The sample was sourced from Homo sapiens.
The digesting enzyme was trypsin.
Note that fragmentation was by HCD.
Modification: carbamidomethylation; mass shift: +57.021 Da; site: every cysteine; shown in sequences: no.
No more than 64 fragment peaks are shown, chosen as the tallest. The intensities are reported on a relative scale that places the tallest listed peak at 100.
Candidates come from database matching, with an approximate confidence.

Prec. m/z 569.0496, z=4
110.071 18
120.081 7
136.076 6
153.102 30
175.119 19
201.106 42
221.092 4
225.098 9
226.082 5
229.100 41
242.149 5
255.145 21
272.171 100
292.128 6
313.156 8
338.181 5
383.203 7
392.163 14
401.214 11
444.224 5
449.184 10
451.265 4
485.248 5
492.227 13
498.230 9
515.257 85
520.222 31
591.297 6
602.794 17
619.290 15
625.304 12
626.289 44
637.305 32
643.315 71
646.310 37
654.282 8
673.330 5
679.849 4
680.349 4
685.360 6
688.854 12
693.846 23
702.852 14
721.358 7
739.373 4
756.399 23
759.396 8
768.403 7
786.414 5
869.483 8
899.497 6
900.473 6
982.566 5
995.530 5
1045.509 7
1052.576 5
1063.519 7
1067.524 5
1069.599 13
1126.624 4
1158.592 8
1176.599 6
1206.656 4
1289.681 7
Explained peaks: 175.119 [y1]; 272.171 [y2]; 401.214 [y3]; 515.257 [y4]; 643.315 [y5]; 756.399 [y6]; 869.483 [y7]; 982.566 [y8]; 1069.599 [y9]; 1206.656 [y10]; 229.100 [b2]; 392.163 [b3]; 449.184 [b4]; 520.222 [b5]; 619.290 [b6]; 1067.524 [b10]; 602.794 [b11 2+]; 646.310 [b12 2+]; 702.852 [b13 2+]; 759.396 [b14 2+]; 255.145 [y2-NH3]; 383.203 [y3-H2O]; 498.230 [y4-NH3]; 625.304 [y5-H2O]; 626.289 [y5-NH3]; 313.156 [y5-H2O 2+]; 739.373 [y6-NH3]; 1052.576 [y9-NH3]; 637.305 [b12-H2O 2+]; 693.846 [b13-H2O 2+]; 201.106 [a2]; 492.227 [a5]; 591.297 [a6]; 221.092 [YG internal]; 225.098 [HS internal]; 242.149 [IQ internal]; 292.128 [YGA internal]; 338.181 [LHS internal]; 451.265 [LHSL internal]; 485.248 [SFLH internal]; 110.071 [immonium H]; 120.081 [immonium F]; 136.076 [immonium Y]
First choice: PMYGAVTSFLHSLIIQNEPR
Match confidence: high
Could also be: nothing close
Precursor error: +0.8 ppm; Explained intensity: 84%; Bond coverage: 15 of 19; From protein: F-box only protein 4 (FBXO4, Q9UKT5); Residues: 159-178; Species: Homo sapiens; Observed mass: 2272.169 Da; Order taken from the database: P1-M2, T7-L10